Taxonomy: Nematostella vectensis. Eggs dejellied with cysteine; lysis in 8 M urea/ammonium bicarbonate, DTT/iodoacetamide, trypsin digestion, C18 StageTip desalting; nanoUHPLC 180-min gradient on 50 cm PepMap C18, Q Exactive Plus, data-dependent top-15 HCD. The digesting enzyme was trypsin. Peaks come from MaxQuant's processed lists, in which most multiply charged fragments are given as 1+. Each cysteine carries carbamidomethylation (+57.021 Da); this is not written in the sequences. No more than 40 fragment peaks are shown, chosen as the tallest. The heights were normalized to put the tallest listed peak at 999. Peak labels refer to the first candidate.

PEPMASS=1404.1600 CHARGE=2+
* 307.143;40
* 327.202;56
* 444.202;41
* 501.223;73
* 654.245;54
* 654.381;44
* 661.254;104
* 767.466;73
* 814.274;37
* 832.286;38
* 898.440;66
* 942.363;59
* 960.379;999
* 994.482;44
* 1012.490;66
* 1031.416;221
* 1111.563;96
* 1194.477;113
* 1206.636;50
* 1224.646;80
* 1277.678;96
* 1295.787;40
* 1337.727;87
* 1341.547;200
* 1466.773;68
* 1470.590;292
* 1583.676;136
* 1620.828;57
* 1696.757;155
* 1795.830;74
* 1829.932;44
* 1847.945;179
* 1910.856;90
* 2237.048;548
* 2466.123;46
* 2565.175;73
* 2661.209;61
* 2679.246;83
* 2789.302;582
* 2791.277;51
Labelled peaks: {"y2": 307.143, "y3": 444.202, "y4": 501.223, "y5": 661.254, "y7": 960.379, "y8": 1031.416, "y9": 1194.477, "y10": 1341.547, "y11": 1470.590, "y12": 1583.676, "y13": 1696.757, "y14": 1795.830, "y15": 1910.856, "y18": 2237.048, "y20": 2466.123, "y21": 2565.175, "b9": 1012.490, "b10": 1111.563, "b11": 1224.646, "b12": 1337.727, "b13": 1466.773, "b16": 1847.945, "b22": 2661.209, "b9-H2O": 994.482, "b11-H2O": 1206.636, "b16-H2O": 1829.932, "internal IVN": 327.202, "internal P(+15.99)WCGH": 654.245, "internal PTKDVL": 654.381, "internal P(+15.99)WCGHC": 814.274}
Shortlist:
1. EIVNDPTKDVLIEFYAP(+15.99)WCGHCK: 65%
2. EIVNDPTKDVLIEFYAPW(+15.99)CGHCK: 10%
3. another sequence or form: 25%
The site of the modification is ambiguous.